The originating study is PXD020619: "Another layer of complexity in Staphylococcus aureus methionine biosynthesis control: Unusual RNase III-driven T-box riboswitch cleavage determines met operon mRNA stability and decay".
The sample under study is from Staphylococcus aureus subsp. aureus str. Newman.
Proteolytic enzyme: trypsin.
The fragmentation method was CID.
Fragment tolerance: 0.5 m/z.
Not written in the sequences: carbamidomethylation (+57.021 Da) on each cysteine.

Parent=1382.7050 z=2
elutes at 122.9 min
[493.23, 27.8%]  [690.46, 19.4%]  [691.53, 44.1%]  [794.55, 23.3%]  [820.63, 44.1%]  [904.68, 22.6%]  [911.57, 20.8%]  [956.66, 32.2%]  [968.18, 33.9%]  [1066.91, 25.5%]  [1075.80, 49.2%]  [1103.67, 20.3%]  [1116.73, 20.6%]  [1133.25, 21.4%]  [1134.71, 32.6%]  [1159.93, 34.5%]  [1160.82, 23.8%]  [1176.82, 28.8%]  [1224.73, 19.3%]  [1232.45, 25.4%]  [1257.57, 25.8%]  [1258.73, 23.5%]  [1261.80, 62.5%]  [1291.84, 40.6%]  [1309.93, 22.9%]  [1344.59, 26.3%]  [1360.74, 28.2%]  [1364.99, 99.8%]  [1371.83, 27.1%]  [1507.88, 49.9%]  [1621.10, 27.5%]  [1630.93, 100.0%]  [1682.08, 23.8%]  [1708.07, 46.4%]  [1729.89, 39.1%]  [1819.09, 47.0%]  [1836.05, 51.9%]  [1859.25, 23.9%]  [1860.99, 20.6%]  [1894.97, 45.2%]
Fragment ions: [(493.23, "y4"), (691.53, "y6"), (820.63, "y7"), (911.57, "b9-18"), (956.66, "y8"), (968.18, "y17^2"), (1066.91, "y19-18^2"), (1075.80, "y19^2"), (1103.67, "y9"), (1116.73, "a11"), (1133.25, "y20^2"), (1176.82, "y21^2"), (1257.57, "b12"), (1258.73, "b12+i"), (1261.80, "y23^2"), (1291.84, "y11"), (1360.74, "y12-18"), (1507.88, "y13"), (1621.10, "y14"), (1708.07, "y15"), (1836.05, "y16")]
Candidates:
1. ELGISDNTVQSLESMGFK(+8)EPTPIQK(+8) (prob. 99%)
PTMs: a heavy SILAC label on K18 and a heavy SILAC label on K25
Theoretical neutral mass: 2763.3972 Da
Backbone bonds with an ion: 15 of 24
Protein's organism: Staphylococcus aureus